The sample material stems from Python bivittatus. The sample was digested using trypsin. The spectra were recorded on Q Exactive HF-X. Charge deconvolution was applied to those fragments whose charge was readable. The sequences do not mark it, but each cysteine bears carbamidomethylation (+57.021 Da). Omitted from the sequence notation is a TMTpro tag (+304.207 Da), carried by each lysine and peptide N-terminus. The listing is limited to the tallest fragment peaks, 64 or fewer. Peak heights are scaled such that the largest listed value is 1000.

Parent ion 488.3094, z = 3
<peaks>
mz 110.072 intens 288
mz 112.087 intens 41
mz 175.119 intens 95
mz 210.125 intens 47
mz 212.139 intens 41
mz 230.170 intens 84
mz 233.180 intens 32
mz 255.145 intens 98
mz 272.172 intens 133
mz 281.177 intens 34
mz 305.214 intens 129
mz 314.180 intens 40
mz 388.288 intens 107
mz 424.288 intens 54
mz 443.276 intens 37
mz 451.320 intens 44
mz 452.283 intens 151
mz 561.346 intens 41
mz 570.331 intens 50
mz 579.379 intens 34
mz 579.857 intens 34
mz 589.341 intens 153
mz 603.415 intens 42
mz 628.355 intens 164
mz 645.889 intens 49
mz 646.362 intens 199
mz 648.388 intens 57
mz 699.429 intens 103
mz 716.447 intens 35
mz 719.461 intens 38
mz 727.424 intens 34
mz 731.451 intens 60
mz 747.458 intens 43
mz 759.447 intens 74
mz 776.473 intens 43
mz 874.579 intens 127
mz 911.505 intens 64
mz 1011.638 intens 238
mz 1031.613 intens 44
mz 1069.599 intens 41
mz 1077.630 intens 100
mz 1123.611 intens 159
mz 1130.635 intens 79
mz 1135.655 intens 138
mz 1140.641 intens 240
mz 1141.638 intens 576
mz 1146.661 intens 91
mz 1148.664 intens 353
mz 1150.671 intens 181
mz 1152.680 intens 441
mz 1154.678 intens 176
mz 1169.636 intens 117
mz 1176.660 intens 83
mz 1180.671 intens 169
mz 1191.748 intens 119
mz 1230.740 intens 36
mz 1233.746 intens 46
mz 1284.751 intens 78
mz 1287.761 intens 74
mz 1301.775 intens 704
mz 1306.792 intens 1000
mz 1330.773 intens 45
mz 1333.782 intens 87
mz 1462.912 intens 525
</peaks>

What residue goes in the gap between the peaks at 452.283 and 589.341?
The two peaks differ by 137.058; this matches histidine (H), residue mass 137.059.

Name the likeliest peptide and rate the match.
FHGLKPR
Estimated confidence: 0.99
Competing matches: none close

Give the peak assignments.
[(175.12, "y1"), (272.17, "y2"), (874.58, "y5"), (1011.64, "y6"), (452.28, "b1"), (589.34, "b2"), (646.36, "b3"), (759.45, "b4"), (1191.75, "b5"), (255.15, "y2-NH3"), (628.36, "b3-H2O"), (424.29, "a1"), (561.35, "a2"), (731.45, "a4"), (1462.91, "parent"), (603.42, "internal GLK"), (110.07, "immonium H"), (112.09, "immonium R-NH3"), (305.21, "intact tag")]

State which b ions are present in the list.
b1, b2, b3, b4 and b5.

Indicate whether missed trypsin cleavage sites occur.
None present.

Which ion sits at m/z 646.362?
The peak at m/z 646.362 is the ion b3, which here means the first 3 residues (FHG), charge 1+.